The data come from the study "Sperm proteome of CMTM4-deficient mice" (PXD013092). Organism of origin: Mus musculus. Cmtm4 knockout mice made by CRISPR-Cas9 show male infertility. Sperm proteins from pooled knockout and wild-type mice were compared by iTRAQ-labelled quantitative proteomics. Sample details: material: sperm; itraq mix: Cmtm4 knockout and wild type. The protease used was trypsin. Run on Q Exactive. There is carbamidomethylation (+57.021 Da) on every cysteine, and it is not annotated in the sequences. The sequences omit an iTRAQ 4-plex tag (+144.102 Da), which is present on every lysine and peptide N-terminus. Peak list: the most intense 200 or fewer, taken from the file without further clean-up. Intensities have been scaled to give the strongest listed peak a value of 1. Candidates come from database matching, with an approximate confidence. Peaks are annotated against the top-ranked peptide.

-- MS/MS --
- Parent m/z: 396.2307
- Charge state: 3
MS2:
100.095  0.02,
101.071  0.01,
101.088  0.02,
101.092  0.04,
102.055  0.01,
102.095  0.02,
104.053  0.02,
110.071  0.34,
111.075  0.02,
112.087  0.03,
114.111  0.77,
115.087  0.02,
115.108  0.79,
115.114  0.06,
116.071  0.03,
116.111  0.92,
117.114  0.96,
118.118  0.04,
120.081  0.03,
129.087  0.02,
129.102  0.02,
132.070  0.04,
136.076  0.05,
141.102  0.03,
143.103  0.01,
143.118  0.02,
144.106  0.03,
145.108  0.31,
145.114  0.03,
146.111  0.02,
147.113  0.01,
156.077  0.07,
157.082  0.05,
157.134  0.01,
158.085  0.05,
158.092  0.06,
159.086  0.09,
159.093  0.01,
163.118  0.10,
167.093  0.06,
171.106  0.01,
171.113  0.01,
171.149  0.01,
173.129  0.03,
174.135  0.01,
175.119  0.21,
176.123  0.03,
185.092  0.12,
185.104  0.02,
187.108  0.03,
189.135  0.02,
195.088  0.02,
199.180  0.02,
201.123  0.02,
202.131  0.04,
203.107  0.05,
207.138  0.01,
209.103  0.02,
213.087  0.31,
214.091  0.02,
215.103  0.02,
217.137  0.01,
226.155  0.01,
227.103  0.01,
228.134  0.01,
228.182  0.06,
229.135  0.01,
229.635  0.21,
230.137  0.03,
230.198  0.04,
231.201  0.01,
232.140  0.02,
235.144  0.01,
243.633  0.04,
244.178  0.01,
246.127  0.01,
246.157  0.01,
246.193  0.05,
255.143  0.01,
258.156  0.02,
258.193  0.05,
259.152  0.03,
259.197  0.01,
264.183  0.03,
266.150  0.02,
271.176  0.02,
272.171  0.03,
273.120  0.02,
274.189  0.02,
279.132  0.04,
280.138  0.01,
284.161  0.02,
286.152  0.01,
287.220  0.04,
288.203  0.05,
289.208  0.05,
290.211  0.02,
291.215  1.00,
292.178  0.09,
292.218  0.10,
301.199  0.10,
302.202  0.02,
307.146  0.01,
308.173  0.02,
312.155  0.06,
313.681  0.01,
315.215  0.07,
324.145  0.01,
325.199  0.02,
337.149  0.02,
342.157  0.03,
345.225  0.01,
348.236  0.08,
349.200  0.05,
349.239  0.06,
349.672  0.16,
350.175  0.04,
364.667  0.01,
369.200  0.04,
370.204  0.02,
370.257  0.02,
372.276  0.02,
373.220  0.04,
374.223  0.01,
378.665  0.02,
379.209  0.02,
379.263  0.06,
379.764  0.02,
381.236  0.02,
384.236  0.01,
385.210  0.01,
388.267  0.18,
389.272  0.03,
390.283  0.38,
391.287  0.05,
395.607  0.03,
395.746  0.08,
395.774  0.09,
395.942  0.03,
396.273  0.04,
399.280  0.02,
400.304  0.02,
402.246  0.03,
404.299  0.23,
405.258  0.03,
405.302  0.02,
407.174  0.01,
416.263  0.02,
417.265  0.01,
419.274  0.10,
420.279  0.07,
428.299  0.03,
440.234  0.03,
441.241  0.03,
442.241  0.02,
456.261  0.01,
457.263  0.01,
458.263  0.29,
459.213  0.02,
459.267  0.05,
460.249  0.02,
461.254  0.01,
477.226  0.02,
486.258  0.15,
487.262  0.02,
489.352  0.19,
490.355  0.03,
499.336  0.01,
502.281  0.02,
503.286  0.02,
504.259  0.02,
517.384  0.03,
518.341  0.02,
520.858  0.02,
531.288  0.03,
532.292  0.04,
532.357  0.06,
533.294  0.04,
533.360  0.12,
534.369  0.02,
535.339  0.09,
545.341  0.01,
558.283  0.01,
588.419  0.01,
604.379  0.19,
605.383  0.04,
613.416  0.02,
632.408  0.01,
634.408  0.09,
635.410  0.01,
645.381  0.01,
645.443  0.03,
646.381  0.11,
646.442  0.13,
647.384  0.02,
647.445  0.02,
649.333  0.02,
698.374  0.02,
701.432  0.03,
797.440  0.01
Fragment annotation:
  291.215 y1
  390.283 y2
  489.352 y3
  604.379 y4
  701.432 y5
  292.178 b1
  349.200 b2
  486.258 b3
  243.633 b3^2+
  349.672 b5^2+
  274.189 y1-17
  372.276 y2-18
  264.183 a1
  458.263 a3
  312.155 int PDV
  110.071 imm. H
  120.081 imm. F
  145.108 tag ion
  114.111 reporter ion
  115.108 reporter ion
  115.114 reporter ion
  116.111 reporter ion
  117.114 reporter ion
  111.075 imm. H iso1
  118.118 reporter ion iso1
  146.111 tag ion iso1
  292.218 y1 iso1
  350.175 b5^2+ iso1
  391.287 y2 iso1
  459.267 a3 iso1
  487.262 b3 iso1
  490.355 y3 iso1
  605.383 y4 iso1
Hits:
1) FGHPDVVK [confident, 99%]
Molecular formula: C50[13C]6H87N13[15N]2O13 | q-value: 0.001 | Protein: Espin (Espn, Q9ET47) | Residues: 114-121 | Taxon: Mus musculus | Precursor neutral mass: 1185.670 Da